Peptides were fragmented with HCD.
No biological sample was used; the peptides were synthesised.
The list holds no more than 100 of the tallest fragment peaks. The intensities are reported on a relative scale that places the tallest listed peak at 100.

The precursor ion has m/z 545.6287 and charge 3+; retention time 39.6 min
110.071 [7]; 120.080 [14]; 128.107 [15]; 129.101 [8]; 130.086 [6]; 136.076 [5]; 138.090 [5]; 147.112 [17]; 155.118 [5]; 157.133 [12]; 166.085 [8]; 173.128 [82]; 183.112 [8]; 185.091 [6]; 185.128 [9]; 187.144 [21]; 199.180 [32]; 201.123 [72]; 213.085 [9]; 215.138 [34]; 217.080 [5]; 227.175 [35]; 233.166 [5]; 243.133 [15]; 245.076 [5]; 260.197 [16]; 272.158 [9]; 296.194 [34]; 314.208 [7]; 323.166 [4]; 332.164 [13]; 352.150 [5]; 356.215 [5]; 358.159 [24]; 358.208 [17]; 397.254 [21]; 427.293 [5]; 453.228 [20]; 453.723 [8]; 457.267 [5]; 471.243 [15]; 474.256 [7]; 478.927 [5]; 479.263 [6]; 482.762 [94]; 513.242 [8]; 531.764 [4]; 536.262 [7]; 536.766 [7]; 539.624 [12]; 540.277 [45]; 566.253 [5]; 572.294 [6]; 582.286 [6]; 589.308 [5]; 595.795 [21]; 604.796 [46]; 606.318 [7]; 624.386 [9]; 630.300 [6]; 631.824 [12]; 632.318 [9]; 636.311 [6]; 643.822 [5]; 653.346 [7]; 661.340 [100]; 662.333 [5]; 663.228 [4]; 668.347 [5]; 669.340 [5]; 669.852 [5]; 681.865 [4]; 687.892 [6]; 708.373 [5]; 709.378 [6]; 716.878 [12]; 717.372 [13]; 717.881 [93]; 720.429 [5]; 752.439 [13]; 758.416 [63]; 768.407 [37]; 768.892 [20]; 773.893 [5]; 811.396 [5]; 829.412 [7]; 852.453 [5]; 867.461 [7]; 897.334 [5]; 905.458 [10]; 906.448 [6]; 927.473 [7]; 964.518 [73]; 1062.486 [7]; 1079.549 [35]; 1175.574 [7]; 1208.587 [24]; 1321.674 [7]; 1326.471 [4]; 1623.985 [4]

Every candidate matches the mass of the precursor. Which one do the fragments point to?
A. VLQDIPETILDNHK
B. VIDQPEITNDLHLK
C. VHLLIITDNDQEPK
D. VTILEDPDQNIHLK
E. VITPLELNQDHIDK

Answer: D

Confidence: almost certain
Fragment annotation:
147.112 y1
260.197 y2
397.254 y3
624.386 y5
752.439 y6
867.461 y7
964.518 y8
482.762 y8++
1079.549 y9
540.277 y9++
1208.587 y10
604.796 y10++
1321.674 y11
661.340 y11++
717.881 y12++
201.123 b2
314.208 b3
427.293 b4
768.407 b7
129.101 y1-H2O
130.086 y1-NH3
474.256 y8-NH3++
531.764 y9-NH3++
595.795 y10-H2O++
709.378 y12-NH3++
183.112 b2-H2O
296.194 b3-H2O
653.346 b6-H2O
173.128 a2
539.624 prec-H2O+++
185.091 internal DP-CO
187.144 internal TI-CO
199.180 internal IL-CO
213.085 internal DP
215.138 internal TI
217.080 internal ED-CO
227.175 internal IL
243.133 internal LE
245.076 internal ED
356.215 internal ILE
358.159 internal LED
457.267 internal TILE
471.243 internal ILED
110.071 immonium H